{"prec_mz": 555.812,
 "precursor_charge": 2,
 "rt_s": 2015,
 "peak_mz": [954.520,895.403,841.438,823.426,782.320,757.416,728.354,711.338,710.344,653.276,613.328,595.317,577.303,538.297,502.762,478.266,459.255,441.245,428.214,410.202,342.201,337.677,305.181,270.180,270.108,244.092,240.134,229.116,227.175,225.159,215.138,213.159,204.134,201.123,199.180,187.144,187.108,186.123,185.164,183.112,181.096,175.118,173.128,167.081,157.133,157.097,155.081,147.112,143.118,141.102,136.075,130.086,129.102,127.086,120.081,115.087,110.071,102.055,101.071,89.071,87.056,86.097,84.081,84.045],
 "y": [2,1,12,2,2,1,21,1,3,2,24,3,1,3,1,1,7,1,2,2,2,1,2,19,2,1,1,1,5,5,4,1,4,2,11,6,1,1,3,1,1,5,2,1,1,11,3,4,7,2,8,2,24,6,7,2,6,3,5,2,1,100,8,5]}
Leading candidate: GVILDGPPGTGK
Confidence: 0.99
Lower-ranked matches: none found
Elemental formula: C49H83N13O16
Explained intensity: 76%
Bonds covered: 8 of 11
Protein: AAA+ ATPase domain-containing protein (PHATRDRAFT_17504, B7FPI1)
Location: 230-241
Species: Phaeodactylum tricornutum
Peak labels: 86.097 = L/I immonium | 613.328 = y7 | 129.102 = a2 | 728.354 = y8 | 270.180 = b3 | 841.438 = y9 | 199.180 = int. IL-CO | 157.097 = b2 | 84.081 = K-NH3 immonium | 459.255 = y5 | 127.086 = int. GP-CO | 227.175 = int. IL | 204.134 = y2 | 147.112 = y1 | 595.317 = y7-H2O | 155.081 = int. GP | 710.344 = y8-H2O | 538.297 = y6-H2O | 185.164 = int. VI-CO | 130.086 = y1-NH3 | 201.123 = int. LD-CO | 342.201 = int. ILD | 823.426 = y9-H2O | 305.181 = y3 | 954.520 = y10 | 270.108 = int. DGP | 410.202 = int. PPGTG | 229.116 = int. LD | 186.123 = y2-H2O | 187.108 = y2-NH3 | 441.245 = y5-H2O | 213.159 = int. VI

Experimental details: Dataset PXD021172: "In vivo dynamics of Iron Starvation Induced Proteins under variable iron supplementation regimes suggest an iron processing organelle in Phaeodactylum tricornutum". This one is from Phaeodactylum tricornutum. Proteolytic enzyme: trypsin. Analysis was carried out on Q Exactive Plus.